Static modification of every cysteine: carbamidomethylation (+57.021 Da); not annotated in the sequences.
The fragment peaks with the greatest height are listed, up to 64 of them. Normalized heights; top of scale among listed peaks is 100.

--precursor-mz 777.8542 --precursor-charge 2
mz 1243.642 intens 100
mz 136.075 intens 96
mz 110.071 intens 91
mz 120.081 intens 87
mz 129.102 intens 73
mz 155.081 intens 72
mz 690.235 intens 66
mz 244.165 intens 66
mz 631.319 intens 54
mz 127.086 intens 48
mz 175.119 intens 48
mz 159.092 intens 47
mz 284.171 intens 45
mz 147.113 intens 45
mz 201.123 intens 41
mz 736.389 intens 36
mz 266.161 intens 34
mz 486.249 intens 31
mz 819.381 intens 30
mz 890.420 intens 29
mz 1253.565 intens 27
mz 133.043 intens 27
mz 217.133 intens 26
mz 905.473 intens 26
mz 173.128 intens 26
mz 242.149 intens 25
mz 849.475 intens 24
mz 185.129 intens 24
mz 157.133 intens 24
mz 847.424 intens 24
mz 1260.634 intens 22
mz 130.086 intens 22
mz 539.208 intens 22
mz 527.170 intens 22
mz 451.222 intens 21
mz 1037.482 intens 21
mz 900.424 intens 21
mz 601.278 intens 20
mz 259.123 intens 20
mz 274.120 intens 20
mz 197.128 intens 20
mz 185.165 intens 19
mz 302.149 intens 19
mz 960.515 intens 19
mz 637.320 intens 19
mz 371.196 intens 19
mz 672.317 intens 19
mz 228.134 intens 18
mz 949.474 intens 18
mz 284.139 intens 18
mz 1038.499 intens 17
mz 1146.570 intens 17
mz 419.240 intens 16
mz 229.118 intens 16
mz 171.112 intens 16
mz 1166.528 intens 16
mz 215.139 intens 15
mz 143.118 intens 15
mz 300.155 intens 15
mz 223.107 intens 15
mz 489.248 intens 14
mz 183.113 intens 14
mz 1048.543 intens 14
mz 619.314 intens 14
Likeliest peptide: GPFSEFAFADAMHK
Certainty: 0.99
Share of listed intensity explained: 37%
Bond coverage: 11 of 13
Protein: Putative nadh-ubiquinone oxidoreductase 42 kD subunit (G4VN60)
Location: 181-194
Precursor neutral mass: 1553.694 Da
Assigned peaks:
mz 1243.642 intens 100 ?
mz 136.075 intens 96 ?
mz 110.071 intens 91 Imm-H
mz 120.081 intens 87 Imm-F
mz 129.102 intens 73 y1-18
mz 155.081 intens 72 b2
mz 690.235 intens 66 ?
mz 244.165 intens 66 ?
mz 631.319 intens 54 ?
mz 127.086 intens 48 a2
mz 175.119 intens 48 ?
mz 159.092 intens 47 ?
mz 284.171 intens 45 y2
mz 147.113 intens 45 y1
mz 201.123 intens 41 ?
mz 736.389 intens 36 ?
mz 266.161 intens 34 y2-18
mz 486.249 intens 31 y4
mz 819.381 intens 30 y7
mz 890.420 intens 29 y8
mz 1253.565 intens 27 y11
mz 133.043 intens 27 ?
mz 217.133 intens 26 ?
mz 905.473 intens 26 ?
mz 173.128 intens 26 ?
mz 242.149 intens 25 ?
mz 849.475 intens 24 ?
mz 185.129 intens 24 ?
mz 157.133 intens 24 ?
mz 847.424 intens 24 ?
mz 1260.634 intens 22 ?
mz 130.086 intens 22 y1-17
mz 539.208 intens 22 ?
mz 527.170 intens 22 ?
mz 451.222 intens 21 ?
mz 1037.482 intens 21 y9
mz 900.424 intens 21 ?
mz 601.278 intens 20 y5
mz 259.123 intens 20 ?
mz 274.120 intens 20 ?
mz 197.128 intens 20 ?
mz 185.165 intens 19 ?
mz 302.149 intens 19 b3
mz 960.515 intens 19 ?
mz 637.320 intens 19 ?
mz 371.196 intens 19 ?
mz 672.317 intens 19 y6
mz 228.134 intens 18 ?
mz 949.474 intens 18 ?
mz 284.139 intens 18 b3-18
mz 1038.499 intens 17 ?
mz 1146.570 intens 17 ?
mz 419.240 intens 16 ?
mz 229.118 intens 16 ?
mz 171.112 intens 16 ?
mz 1166.528 intens 16 y10
mz 215.139 intens 15 ?
mz 143.118 intens 15 ?
mz 300.155 intens 15 ?
mz 223.107 intens 15 ?
mz 489.248 intens 14 ?
mz 183.113 intens 14 ?
mz 1048.543 intens 14 ?
mz 619.314 intens 14 ?

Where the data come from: Sample organism: Schistosoma mansoni. Experimental condition: material: male posterior third (back end); time: adult, 45 days after mouse infection; sex: male. Peptides were generated by digestion with trypsin.